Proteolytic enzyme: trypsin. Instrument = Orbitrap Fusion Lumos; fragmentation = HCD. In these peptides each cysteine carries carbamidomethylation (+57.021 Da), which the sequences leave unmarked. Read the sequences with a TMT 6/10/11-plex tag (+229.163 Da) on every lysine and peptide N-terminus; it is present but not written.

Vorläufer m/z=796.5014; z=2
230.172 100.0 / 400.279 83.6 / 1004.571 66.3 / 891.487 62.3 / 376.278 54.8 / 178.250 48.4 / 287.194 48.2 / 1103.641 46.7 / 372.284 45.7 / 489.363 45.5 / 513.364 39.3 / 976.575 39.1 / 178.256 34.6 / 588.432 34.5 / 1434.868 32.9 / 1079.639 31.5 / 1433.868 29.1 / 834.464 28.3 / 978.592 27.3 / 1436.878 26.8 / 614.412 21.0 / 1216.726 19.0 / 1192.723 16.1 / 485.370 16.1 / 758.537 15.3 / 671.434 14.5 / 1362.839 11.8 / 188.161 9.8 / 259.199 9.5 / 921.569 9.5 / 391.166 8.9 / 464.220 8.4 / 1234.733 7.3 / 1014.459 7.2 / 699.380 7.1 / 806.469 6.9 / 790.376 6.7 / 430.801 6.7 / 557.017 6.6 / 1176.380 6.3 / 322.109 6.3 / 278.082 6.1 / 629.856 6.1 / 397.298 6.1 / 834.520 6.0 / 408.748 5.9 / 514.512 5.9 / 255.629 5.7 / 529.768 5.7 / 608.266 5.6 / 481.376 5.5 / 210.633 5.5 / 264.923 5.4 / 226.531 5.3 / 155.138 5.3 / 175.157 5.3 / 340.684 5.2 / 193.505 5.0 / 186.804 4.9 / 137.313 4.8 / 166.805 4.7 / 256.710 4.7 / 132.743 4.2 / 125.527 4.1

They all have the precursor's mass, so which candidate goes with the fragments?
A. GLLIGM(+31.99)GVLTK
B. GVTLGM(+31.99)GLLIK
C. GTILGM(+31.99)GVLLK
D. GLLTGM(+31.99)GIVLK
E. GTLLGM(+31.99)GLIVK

Result: D, GLLTGM(+31.99)GIVLK. b and y ions matched to peaks: 7 for A, 5 for B, 12 for C, 18 for D and 12 for E.

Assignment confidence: fairly high, 90%
Peak identities: 230.172 tag ion, 259.199 a1, 278.082 int(GM(+31.99)G), 287.194 b1, 322.109 int(TGM(+31.99)), 372.284 a2, 376.278 y1, 391.166 int(GM(+31.99)GI), 400.279 b2, 485.370 a3, 489.363 y2, 513.364 b3, 588.432 y3, 614.412 b4, 671.434 b5, 758.537 y5, 806.469 a6, 834.464 b6, 891.487 b7, 921.569 y6, 976.575 a8, 978.592 y7, 1004.571 b8, 1079.639 y8, 1103.641 b9, 1192.723 y9, 1216.726 b10